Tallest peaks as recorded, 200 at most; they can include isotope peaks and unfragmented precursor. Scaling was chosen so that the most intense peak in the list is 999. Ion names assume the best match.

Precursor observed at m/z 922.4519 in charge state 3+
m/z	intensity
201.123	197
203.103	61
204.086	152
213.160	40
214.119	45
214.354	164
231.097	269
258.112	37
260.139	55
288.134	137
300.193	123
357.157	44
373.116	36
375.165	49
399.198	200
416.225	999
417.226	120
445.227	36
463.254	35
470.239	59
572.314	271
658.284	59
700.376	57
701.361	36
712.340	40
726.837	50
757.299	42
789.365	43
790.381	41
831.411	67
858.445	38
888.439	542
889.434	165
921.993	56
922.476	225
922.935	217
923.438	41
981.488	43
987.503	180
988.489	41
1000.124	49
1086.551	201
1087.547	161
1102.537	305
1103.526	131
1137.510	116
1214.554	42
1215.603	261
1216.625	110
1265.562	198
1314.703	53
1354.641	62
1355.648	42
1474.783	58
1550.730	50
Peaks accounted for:
y4	416.225
y9	888.439
y11	1102.537
y6	572.314
b2	231.097
y12	1215.603
y4-NH3	399.198
b11	1265.562
y10	987.503
y4 13C	417.226
b10	1137.510
y8	831.411
a2	203.103
y7	700.376
y13	1314.703
b13	1550.730
VI internal	213.160
b4	445.227
Interpretation: TEITYNKDGDQWVIDVGMQGVPGSR 0.90
Molecular formula: C119H185N33O41S
Calculated mass: 2764.3126 Da
Backbone bonds with an ion: 13 of 24
Organism: Dreissena polymorpha
Neutral mass: 2764.334 Da

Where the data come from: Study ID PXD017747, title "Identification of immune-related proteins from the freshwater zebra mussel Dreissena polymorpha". The analysed material came from Dreissena polymorpha. Proteolysis was carried out with trypsin. For these measurements the instrument was Q Exactive HF.